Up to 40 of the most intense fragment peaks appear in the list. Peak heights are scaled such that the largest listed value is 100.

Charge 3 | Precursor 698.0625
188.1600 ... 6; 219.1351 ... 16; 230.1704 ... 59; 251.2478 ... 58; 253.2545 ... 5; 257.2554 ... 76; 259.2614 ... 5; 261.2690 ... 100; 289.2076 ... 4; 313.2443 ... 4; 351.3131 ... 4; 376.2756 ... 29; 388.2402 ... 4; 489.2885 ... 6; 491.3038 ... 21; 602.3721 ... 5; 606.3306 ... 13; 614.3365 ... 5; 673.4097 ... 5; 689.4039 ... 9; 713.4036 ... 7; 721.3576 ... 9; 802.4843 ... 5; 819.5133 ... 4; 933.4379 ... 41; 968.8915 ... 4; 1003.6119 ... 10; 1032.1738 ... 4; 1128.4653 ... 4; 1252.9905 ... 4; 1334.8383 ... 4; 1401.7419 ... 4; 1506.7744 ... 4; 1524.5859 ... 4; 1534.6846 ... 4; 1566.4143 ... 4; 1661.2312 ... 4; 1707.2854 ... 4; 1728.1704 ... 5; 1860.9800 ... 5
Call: [TMT6plex]-SATISLK[TMT6plex]PDDN[Deamidated]DK[TMT6plex]
Assignment confidence: 99%
PTMs: a TMT 6/10/11-plex tag on the N-terminus, a TMT 6/10/11-plex tag on K7, deamidation on N11 and a TMT 6/10/11-plex tag on K13; Calculated monoisotopic mass: 2091.1668 Da; Matched intensity: 36%; Bonds covered: 10 of 12; From protein: CD80-like immunoglobulin C2-set domain-containing protein (MGAL_10B046992, A0A8B6GVE1); Location: 217-229; Measured neutral mass: 2091.166 Da; Order not fixed by the main ion series: S1-A2, P8-D9
Fragment matches:
| m/z | ion |
|---|---|
| 230.1704 | cleaved tag |
| 933.4379 | y6 |
| 376.2756 | y1 |
| 491.3038 | y2 |
| 606.3306 | y3 |
| 689.4039 | b5 |
| 721.3576 | y4 |
| 489.2885 | b3 |
| 802.4843 | b6 |
| 602.3721 | b4 |
| 388.2402 | b2 |
| 289.2076 | a1 |

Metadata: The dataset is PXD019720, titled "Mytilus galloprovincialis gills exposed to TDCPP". This one is from Mytilus galloprovincialis. Sample conditions: run type: fraction series; material: gills; mixed conditions: control, solvent control (acetone) and TDCPP 10 µg/L at 7 and 28 days; extract: high pH reversed-phase peptide fraction; fraction: fraction 4. Enzyme: trypsin. The spectra were recorded on LTQ Orbitrap Elite.